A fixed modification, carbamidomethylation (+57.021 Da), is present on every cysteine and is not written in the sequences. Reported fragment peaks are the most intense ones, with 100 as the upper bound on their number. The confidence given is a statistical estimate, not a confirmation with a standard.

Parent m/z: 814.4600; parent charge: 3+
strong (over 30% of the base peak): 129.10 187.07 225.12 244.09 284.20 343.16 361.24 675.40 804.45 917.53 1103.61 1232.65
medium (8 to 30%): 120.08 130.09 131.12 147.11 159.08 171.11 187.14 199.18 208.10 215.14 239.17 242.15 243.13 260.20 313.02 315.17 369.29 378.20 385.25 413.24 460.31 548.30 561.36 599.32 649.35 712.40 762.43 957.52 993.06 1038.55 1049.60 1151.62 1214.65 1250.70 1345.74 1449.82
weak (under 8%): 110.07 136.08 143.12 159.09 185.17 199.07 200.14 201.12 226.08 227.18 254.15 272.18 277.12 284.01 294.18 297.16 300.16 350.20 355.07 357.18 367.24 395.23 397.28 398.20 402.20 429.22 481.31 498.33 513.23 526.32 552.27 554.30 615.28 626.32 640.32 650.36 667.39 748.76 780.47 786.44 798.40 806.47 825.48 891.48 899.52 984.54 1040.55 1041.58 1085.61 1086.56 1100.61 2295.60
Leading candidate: (ac)-VVPMTSRLGLIEWLENTVTLK
Conf.: strong
Modified residues: acetylation on the N-terminus | Calculated mass: 2440.3400 Da | Precursor error: +7.4 ppm | Intensity explained: 44% | Bond coverage: 11 of 20 | Source protein: DNA-dependent protein kinase catalytic subunit (PRKDC, P78527) | Residues the ladder does not order: V1-L10
Peak assignments:
129.10  y1-H2O
130.09  y1-NH3
147.11  y1
159.09  W immonium
260.20  y2
272.18  y5-H2O^2
284.20  int. LGL
297.16  int. NTV-H2O
315.17  int. NTV
361.24  y3
397.28  int. LGLI
413.24  int. GLIE
429.22  int. IEW
460.31  y4
561.36  y5
675.40  y6
786.44  y7-H2O
804.45  y7
899.52  y8-H2O
917.53  y8
1085.61  y9-H2O
1103.61  y9
1214.65  y10-H2O
1232.65  y10
1345.74  y11

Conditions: The sample was obtained from Homo sapiens. The spectra were recorded with HCD fragmentation.